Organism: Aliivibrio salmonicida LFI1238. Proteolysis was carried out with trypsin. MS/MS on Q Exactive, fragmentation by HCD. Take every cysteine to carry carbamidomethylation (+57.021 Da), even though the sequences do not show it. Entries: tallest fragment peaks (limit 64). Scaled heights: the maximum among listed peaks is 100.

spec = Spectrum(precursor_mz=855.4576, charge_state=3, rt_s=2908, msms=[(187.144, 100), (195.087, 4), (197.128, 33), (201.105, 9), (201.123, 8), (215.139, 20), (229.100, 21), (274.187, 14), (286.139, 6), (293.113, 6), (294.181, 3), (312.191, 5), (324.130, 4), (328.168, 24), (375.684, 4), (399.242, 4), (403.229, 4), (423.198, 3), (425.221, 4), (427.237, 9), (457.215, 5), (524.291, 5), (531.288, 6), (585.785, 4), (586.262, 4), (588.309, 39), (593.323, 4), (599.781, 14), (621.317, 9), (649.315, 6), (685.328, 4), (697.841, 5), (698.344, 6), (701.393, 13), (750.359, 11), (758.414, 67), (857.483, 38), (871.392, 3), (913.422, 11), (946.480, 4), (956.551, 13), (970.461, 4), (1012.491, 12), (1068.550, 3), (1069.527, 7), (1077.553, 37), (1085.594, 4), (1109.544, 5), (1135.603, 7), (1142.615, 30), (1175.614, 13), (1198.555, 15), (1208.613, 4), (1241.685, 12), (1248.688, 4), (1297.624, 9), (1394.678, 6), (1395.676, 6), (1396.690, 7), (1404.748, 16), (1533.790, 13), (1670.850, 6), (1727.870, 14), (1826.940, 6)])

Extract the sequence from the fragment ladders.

The neutral mass is 2563.351 Da for the 3+ precursor at m/z 855.4576.

We read the y series from the C-terminus, starting from water plus a proton (19.018):
y2 274.187: +255.169 = possibly R + V (order not shown)
y3 403.229: +129.042 = E
y4 531.288: +128.059 = Q
y5 588.309: +57.021 = G
y6 701.393: +113.084 = L/I
y7 758.414: +57.021 = G
y8 857.483: +99.069 = V
y9 956.551: +99.068 = V
y10 1085.594: +129.043 = E
y11 1142.615: +57.021 = G
y12 1241.685: +99.070 = V
y13 1404.748: +163.063 = Y
y14 1533.790: +129.042 = E
y15 1670.850: +137.060 = H
y16 1727.870: +57.020 = G
y17 1826.940: +99.070 = V
Spacing between the final y ion and MH+: 737.42 = a gap, not read here

Here is the b series, read from the N-terminus and starting from a proton (1.007):
b2 215.139: +214.132 = possibly L/I + T (order not shown)
b3 312.191: +97.052 = P

Between the cleavages of b 312.191 and y 1826.940, by the precursor mass: 426.23 = a gap, not read here

Sequence with mass gaps: {214.132}P{426.23}VGHEYVGEVVGLGQE{255.169}. Mass does not tell L from I, so L stands for either.

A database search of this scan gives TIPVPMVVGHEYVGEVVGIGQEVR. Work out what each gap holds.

The gap of 214.132 is TI, calculated 214.132.
The gap of 426.23 is VPMV, calculated 426.230.
The gap of 255.169 is VR, calculated 255.170.
Whole peptide: calculated 2563.347 Da, measured 2563.351.

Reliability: almost certain
What each peak is: y2 274.187, y3 403.229, y4 531.288, y5 588.309, y6 701.393, y7 758.414, y8 857.483, y9 956.551, y10 1085.594, y11 1142.615, y12 1241.685, y13 1404.748, y14 1533.790, y15 1670.850, y16 1727.870, y17 1826.940, y20 2+ 1077.553, y22 2+ 1175.614, b2 215.139, b3 312.191, b2-H2O 197.128, b3-H2O 294.181, a2 187.144, int. GH 195.087, int. PM-CO 201.105, int. PM 229.100, int. VGE 286.139, int. EY 293.113, int. GHE 324.130, int. VPM 328.168, int. VGHE 423.198, int. PVPM 425.221, int. VPMV 427.237, int. PVPMV 524.291, int. PMVVGH 621.317